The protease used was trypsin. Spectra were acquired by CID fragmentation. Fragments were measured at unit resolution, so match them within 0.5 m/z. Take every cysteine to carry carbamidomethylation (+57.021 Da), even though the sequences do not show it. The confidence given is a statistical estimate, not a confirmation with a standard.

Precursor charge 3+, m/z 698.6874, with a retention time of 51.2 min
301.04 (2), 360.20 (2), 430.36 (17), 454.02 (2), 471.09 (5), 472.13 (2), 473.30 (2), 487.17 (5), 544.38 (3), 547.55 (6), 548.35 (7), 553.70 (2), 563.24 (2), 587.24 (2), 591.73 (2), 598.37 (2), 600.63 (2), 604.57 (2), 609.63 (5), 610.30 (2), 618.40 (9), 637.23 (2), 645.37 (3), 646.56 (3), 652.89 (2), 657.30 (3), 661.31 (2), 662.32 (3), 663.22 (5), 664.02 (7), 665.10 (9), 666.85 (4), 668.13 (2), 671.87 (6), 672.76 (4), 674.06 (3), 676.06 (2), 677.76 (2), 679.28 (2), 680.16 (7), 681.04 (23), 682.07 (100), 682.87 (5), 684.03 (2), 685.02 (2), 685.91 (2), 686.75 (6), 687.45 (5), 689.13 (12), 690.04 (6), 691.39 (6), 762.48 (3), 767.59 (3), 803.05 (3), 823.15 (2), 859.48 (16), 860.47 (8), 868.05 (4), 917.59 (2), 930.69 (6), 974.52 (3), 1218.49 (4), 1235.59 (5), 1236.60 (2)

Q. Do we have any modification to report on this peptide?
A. No.

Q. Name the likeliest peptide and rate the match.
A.
  FSSQIKDEEGNPAFAIVNK: high, 99%

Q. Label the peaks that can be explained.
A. y3 360.20, y4 473.30, y5 544.38, y7 762.48, y8 859.48, y8²⁺ 430.36, y17²⁺ 930.69, b5 563.24, b11 1235.59, b11²⁺ 618.40, b12²⁺ 666.85, b16²⁺ 868.05, y8 13C 860.47, b11 13C 1236.60

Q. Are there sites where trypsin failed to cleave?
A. The enzyme failed to cut after K6, giving a count of 1.

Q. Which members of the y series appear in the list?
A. y3, y4, y5, y7, y8 and y17.

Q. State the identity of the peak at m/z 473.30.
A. The peak at m/z 473.30 is assigned to y4, which represents the last 4 residues (IVNK), charge 1+.

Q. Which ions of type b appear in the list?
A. b5, b11, b12 and b16.